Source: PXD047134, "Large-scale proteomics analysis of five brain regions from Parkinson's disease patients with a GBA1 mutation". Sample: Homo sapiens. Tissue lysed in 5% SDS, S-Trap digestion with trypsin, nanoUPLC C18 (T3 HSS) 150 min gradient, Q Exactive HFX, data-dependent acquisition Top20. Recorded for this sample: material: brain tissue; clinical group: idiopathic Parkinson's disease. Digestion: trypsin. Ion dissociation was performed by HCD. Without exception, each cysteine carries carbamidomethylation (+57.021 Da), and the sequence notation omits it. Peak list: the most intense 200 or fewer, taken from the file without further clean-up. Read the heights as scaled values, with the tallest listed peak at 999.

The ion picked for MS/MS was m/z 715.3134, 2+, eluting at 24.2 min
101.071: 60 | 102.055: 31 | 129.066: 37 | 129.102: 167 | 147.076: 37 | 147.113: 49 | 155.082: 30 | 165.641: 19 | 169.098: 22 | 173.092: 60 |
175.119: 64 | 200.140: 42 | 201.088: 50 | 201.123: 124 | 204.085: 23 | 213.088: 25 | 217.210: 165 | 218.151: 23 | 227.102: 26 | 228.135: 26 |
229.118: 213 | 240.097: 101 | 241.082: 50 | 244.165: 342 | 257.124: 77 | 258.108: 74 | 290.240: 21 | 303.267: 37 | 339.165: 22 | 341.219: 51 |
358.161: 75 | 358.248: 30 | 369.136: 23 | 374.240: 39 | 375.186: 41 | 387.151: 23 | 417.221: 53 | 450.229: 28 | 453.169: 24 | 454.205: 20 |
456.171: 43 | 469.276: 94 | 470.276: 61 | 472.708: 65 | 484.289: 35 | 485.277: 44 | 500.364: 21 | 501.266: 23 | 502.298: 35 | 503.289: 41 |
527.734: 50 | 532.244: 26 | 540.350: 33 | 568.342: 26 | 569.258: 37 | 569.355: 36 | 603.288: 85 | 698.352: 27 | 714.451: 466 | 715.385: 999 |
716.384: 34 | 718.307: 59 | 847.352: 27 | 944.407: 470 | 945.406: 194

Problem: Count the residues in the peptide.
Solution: 12 residues.

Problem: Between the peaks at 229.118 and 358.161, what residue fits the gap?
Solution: Between the peaks lies a gap of 129.043, matching glutamate (E), for which the residue mass is 129.043.

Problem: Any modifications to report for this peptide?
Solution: No modifications to list.

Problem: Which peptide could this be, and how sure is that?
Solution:
1. VEEQPEDADNQR (confidence 99%)

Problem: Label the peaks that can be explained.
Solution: 944.407 (y8), 229.118 (b2), 945.406 (y8 isotope), 201.123 (a2), 603.288 (y5), 358.161 (b3), 472.708 (y8^2), 175.119 (y1), 101.071 (imm Q), 718.307 (y6), 417.221 (y3), 527.734 (y9-H2O^2), 102.055 (imm E), 847.352 (y7), 532.244 (y4), 387.151 (internal-EEQ)

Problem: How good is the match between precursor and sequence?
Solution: The calculated m/z comes out at 715.3131, for an error of +0.4 ppm.

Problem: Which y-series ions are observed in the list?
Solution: y1, y3, y4, y5, y6, y7 and y8.